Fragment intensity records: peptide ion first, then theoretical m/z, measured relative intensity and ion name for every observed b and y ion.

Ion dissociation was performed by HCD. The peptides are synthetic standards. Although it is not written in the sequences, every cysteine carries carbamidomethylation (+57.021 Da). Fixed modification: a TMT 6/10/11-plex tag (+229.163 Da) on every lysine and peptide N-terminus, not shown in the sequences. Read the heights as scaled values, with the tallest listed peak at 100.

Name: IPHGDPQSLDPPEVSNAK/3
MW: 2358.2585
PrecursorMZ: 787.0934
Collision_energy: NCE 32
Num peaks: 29
343.254 17 b1
375.211 17 b5^2+
376.276 12 y1
423.737 3 b6^2+
447.313 10 y2
487.279 13 y7^2+
487.766 20 b7^2+
531.282 12 b8^2+
535.806 100 y8^2+
561.356 9 y3
577.366 9 b3
587.825 2 b9^2+
593.319 1 y9^2+
634.387 3 b4
645.338 40 b10^2+
648.388 28 y4
693.864 4 b11^2+
742.391 1 b12^2+
747.456 13 y5
749.414 40 b5
806.912 1 b13^2+
876.499 7 y6
973.552 22 y7
1061.558 1 b8
1070.604 43 y8
1174.642 2 b9
1185.631 5 y9
1289.669 22 b10
1386.721 1 b11

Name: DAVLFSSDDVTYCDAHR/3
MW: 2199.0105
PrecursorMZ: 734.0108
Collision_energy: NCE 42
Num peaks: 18
175.119 36 y1
312.178 8 y2
329.640 1 y5^2+
345.197 19 b1
383.215 40 y3
416.234 55 b2
498.242 8 y4
515.303 100 b3
628.387 84 b4
658.273 16 y5
775.455 15 b5
821.336 12 y6
862.487 4 b6
922.384 16 y7
1021.452 4 y8
1064.546 2 b8
1136.479 2 y9
1179.573 5 b9

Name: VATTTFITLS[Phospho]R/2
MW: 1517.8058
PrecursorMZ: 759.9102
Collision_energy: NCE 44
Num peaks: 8
175.119 68 y1
329.239 100 b1
400.276 49 b2
501.323 32 b3
602.371 36 b4
703.419 68 b5
850.487 32 b6
963.571 8 b7

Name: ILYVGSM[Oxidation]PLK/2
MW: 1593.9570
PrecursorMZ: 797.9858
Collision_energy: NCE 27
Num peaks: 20
343.254 100 b1
376.276 52 y1
456.338 81 b2
488.789 2 y7^2+
489.360 2 y2
570.320 3 y8^2+
586.413 88 y3
619.402 77 b3
626.862 7 y9^2+
718.470 77 b4
733.448 9 y4
775.492 17 b5
820.480 10 y5
862.524 14 b6
877.501 44 y6
976.570 20 y7
1009.559 18 b7
1139.633 18 y8
1219.696 5 b9
1252.717 19 y9

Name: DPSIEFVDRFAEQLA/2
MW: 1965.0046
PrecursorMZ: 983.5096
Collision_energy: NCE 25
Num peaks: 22
203.139 2 y2
331.198 2 y3
345.197 100 b1
442.250 1 b2
529.282 2 b3
642.366 5 b4
644.840 2 b9^2+
718.375 1 b10^2+
753.893 3 b11^2+
771.409 9 b5
811.415 2 y14^2+
818.414 21 b12^2+
834.447 21 y7
882.444 21 b13^2+
918.477 2 b6
938.986 39 b14^2+
949.474 1 y8
1017.545 3 b7
1132.572 16 b8
1195.611 5 y10
1324.653 3 y11
1621.822 31 y14

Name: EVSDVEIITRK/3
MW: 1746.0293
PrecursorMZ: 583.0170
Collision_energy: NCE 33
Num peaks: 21
317.216 2 y3^2+
359.213 12 b1
373.758 4 y4^2+
376.276 16 y1
430.300 73 y5^2+
458.281 6 b2
494.821 1 y6^2+
532.377 1 y2
544.355 100 y7^2+
601.869 3 y8^2+
633.424 2 y3
645.385 10 y9^2+
660.340 50 b4
686.388 7 b10^2+
694.919 18 y10^2+
746.509 2 y4
859.593 1 y5
888.451 36 b6
988.635 1 y6
1001.535 9 b7
1114.619 1 b8

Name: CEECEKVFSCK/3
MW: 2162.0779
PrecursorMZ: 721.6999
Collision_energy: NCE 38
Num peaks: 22
376.276 82 y1
390.201 84 b1
519.243 54 b2
536.306 51 y2
613.870 44 y6^2+
623.338 88 y3
647.812 95 b6^2+
678.391 12 y7^2+
697.346 55 b7^2+
758.407 27 y8^2+
770.407 100 y4
770.881 28 b8^2+
808.317 17 b4
814.397 15 b9^2+
822.928 24 y9^2+
869.475 43 y5
887.449 19 y10^2+
894.412 6 b10^2+
937.359 37 b5
1226.733 2 y6
1294.617 6 b6
1393.686 3 b7

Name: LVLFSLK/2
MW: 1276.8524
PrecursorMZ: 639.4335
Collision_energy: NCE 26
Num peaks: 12
343.254 77 b1
376.276 63 y1
442.323 100 b2
489.360 22 y2
555.407 56 b3
576.392 71 y3
702.475 63 b4
723.460 68 y4
789.507 39 b5
836.544 81 y5
902.591 17 b6
935.613 92 y6

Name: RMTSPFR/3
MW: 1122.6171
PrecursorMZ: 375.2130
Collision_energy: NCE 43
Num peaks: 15
175.119 100 y1
193.639 31 b1^2+
210.124 10 y3^2+
259.160 2 b2^2+
309.683 8 b3^2+
322.187 33 y2
353.199 26 b4^2+
386.271 5 b1
401.726 2 b5^2+
419.240 43 y3
506.272 17 y4
517.312 1 b2
607.320 12 y5
618.359 2 b3
738.360 8 y6

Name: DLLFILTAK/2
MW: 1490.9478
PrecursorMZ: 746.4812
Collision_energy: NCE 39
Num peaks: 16
345.197 42 b1
376.276 43 y1
447.313 30 y2
458.281 49 b2
548.361 57 y3
571.365 71 b3
661.445 42 y4
718.434 100 b4
774.529 29 y5
831.518 35 b5
921.597 21 y6
944.602 17 b6
1034.681 8 y7
1045.650 6 b7
1116.687 4 b8
1147.765 5 y8

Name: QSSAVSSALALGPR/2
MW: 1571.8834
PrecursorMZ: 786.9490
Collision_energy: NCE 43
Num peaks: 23
175.119 49 y1
272.172 28 y2
329.193 41 y3
358.229 100 b1
442.277 20 y4
445.261 37 b2
513.314 17 y5
532.293 46 b3
603.330 93 b4
626.398 8 y6
697.436 10 y7
702.398 43 b5
784.468 9 y8
789.430 19 b6
871.500 14 y9
876.462 22 b7
947.500 32 b8
970.568 9 y10
1041.605 8 y11
1060.584 14 b9
1128.637 10 y12
1131.621 5 b10
1215.669 18 y13